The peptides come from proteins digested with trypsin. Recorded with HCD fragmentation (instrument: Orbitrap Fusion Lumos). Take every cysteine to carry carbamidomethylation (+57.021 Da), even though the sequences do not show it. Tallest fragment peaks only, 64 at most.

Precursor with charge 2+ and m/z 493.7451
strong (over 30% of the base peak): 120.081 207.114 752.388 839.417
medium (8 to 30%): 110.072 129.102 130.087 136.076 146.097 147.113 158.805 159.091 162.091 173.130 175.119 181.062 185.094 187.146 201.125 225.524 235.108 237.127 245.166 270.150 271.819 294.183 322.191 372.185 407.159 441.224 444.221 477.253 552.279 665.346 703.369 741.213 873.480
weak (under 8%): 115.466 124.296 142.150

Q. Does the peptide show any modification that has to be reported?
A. None.

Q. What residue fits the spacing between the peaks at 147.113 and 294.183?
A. The step is 147.070; phenylalanine (F) has residue mass 147.068 and matches it.

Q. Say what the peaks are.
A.
- 147.113: y1
- 294.183: y2
- 665.346: y5
- 752.388: y6
- 839.417: y7
- 235.108: b2
- 129.102: y1-H2O
- 130.087: y1-NH3
- 207.114: a2
- 173.130: internal SL-CO
- 201.125: internal SL
- 120.081: imm. F

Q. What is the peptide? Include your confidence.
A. FSSLEEFK
ID confidence: 0.99

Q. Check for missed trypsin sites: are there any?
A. Zero missed sites.

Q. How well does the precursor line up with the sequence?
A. Theory gives m/z 493.7451; the error is then 0.0 ppm.

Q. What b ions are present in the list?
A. b2.

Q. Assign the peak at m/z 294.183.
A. The peak at m/z 294.183 is y2: the last 2 residues (FK), charge 1+.